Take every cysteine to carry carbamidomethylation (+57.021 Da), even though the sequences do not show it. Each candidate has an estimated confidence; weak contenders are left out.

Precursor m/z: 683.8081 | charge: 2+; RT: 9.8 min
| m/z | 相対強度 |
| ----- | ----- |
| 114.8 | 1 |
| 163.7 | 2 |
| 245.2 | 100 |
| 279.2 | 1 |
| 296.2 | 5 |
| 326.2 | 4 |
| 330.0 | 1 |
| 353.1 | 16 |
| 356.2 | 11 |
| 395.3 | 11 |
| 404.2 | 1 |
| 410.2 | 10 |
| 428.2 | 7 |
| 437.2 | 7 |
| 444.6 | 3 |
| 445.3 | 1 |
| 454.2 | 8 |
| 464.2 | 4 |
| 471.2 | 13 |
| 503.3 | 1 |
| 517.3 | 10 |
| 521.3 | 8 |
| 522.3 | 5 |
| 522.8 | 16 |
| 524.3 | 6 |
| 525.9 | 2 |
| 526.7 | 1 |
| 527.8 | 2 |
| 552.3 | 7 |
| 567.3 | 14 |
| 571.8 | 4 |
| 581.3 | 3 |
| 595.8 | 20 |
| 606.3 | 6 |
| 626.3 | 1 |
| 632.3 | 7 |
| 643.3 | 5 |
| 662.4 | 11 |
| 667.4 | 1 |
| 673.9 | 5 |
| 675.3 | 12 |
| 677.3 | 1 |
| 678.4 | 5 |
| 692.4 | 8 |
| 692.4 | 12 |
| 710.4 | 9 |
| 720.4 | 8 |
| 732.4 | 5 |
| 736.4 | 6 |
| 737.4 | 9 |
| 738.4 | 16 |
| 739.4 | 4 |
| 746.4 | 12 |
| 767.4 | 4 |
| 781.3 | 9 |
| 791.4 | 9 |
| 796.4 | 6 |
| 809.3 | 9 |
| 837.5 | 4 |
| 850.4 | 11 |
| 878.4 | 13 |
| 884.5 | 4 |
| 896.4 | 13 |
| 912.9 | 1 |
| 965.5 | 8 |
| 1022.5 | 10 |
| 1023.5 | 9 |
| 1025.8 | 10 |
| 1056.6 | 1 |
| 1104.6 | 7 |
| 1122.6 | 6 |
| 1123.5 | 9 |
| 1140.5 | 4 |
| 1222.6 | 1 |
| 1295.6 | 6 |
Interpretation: ASGETAIHEPEPE
Probability: 99%
Modifications: none
Chemical formula: C57H87N15O24
Precursor mass error: -2.3 ppm
Matched intensity: 44%
Bond coverage: 7 of 12
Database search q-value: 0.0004
Species: Saccharomyces cerevisiae
Identified fragments:
- y(2)+, 245.2
- y(3)-H2O+, 356.2
- b(5)-H2O+, 428.2
- y(4)-NH3+, 454.2
- y(4)+, 471.2
- b(6)+, 517.3
- y(10)-H2O++, 567.3
- y(11)-H2O++, 595.8
- y(6)+, 737.4
- b(8)+, 767.4
- y(7)+, 850.4
- b(9)-H2O+, 878.4
- b(9)+, 896.4
- a(10)+, 965.5
- y(9)+, 1022.5
- b(11)-H2O+, 1104.6
- b(11)+, 1122.6
- y(12)+, 1295.6

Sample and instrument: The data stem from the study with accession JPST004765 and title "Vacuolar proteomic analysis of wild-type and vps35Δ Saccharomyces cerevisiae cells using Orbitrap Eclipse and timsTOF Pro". Derived from Saccharomyces cerevisiae. Vacuoles isolated from stationary-phase yeast cells; label-free LC-MS/MS acquired on Orbitrap Eclipse and timsTOF Pro for cross-validation. Conditions of this sample: strain: BY4741; material: isolated vacuoles; genotype: wild type; time: stationary phase. The digesting enzyme was trypsin. Fragment m/z values are accurate only to about 0.5.